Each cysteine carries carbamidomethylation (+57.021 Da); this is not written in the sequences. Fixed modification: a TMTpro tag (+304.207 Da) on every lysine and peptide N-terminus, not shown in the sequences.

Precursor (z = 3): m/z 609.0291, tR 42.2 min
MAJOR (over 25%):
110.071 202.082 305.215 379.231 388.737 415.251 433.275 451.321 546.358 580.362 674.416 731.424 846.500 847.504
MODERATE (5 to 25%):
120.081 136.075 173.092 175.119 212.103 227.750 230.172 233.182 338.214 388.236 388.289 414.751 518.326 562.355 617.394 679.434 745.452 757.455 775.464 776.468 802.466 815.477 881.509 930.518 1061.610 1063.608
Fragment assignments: {"173.09": "int. TA", "202.08": "int. SN", "305.22": "intact tag", "388.24": "y4-H2O²⁺", "433.28": "b1", "451.32": "y1", "546.36": "b2", "562.36": "y2-H2O", "580.36": "y2", "674.42": "b3", "679.43": "y3", "757.46": "b4-H2O", "775.46": "b4", "846.50": "b5"}
First choice: QLQTAVSNVEK - secure
Calculated mass: 1824.0602 Da; Mass error: +2.9 ppm; Matched intensity: 47%; Backbone bonds with an ion: 8 of 10; Taxon: Homo sapiens; Measured neutral mass: 1824.065 Da; Stretches of unproven order: V6-N8

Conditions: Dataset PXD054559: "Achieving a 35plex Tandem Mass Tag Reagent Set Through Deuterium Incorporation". Material from Homo sapiens was analysed. Sample details: material: cells. Enzymatic digestion was performed using trypsin. Fragmented using HCD.